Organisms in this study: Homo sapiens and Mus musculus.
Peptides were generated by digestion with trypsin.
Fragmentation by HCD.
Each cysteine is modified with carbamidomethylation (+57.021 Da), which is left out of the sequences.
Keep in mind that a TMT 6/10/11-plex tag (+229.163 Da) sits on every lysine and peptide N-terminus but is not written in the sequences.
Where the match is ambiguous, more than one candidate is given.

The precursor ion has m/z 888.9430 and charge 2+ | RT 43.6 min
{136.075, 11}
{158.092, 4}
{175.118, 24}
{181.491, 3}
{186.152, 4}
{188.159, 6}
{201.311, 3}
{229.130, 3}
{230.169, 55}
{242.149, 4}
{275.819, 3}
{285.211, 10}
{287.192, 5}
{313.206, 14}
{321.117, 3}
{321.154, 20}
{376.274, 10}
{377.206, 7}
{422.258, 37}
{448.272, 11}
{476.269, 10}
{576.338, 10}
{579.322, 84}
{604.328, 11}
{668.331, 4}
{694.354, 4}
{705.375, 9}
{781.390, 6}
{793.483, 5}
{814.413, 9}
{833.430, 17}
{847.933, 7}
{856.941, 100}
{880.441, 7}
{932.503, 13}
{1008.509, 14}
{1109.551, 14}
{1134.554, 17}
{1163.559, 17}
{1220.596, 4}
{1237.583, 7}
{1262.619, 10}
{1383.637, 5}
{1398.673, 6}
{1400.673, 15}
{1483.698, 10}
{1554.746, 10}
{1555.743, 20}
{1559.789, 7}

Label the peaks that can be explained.
y1 = 175.118 | y5 = 579.322 | y6 = 694.354 | y7 = 781.390 | y8 = 880.441 | y9 = 1008.509 | y10 = 1109.551 | y12 = 1400.673 | b1 = 377.206 | b3 = 668.331 | y1-NH3 = 158.092 | y2-NH3 = 321.154 | y11-NH3 = 1220.596 | y12-NH3 = 1383.637 | b2-CH4SO = 476.269 | b3-CH4SO = 604.328 | b4-CH4SO = 705.375 | b5-CH4SO = 833.430 | b6-CH4SO = 932.503 | b8-CH4SO = 1134.554 | b10-CH4SO = 1262.619 | precursor-CH4SO^2 = 856.941 | int AGL = 242.149 | Imm-Y = 136.075 | tag ion = 230.169

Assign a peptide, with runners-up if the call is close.
M[Oxidation]YQTQVSDAGLYR
Match probability: 0.99

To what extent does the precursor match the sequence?
Calc. m/z 888.9430, error 0.0 ppm.

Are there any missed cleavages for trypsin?
Zero missed sites.

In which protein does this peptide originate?
Prostaglandin F2 receptor negative regulator (PTGFRN, Q9P2B2, Homo sapiens), residues 642 to 654; it is shared, with other genes numbering 1.